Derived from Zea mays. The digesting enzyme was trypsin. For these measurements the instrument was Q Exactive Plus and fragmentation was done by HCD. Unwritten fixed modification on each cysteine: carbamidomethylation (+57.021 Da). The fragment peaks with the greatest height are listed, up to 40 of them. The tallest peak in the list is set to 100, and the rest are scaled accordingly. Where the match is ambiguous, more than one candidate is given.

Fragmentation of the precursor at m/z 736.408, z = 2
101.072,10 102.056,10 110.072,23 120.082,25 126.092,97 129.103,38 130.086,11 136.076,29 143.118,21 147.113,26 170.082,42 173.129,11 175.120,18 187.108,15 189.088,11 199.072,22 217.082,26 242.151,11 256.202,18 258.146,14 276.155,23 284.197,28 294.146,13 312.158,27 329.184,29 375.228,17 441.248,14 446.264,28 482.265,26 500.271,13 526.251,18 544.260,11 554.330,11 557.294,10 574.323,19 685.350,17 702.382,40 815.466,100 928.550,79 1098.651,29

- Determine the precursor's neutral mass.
  Evaluating 2 × (m/z − 1.00728) gives 1470.801 Da.

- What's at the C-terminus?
  K (lysine).

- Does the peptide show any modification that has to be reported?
  Yes, list malonylation on K4.

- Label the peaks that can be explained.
  147.113 -> y1+, 276.155 -> y2+, 375.228 -> y3+, 446.264 -> y4+, 574.323 -> y5+, 702.382 -> y6+, 815.466 -> y7+, 928.550 -> y8+, 217.082 -> b2+, 544.260 -> b4+, 129.103 -> y1-H2O+, 130.086 -> y1-NH3+, 258.146 -> y2-H2O+, 557.294 -> y5-NH3+, 685.350 -> y6-NH3+, 199.072 -> b2-H2O+, 312.158 -> b3-H2O+, 526.251 -> b4-H2O+, 102.056 -> a1+, 189.088 -> a2+, 242.151 -> int IQ, 441.248 -> int IQQA, 101.072 -> immonium Q

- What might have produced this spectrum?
  ESIK(mal)IIQQAVEK
Conf.: 99%

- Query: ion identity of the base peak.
  m/z: 815.466 | Ion: y7+ | Description: the last 7 residues (IQQAVEK), charge 1+

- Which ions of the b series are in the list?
  b2 and b4.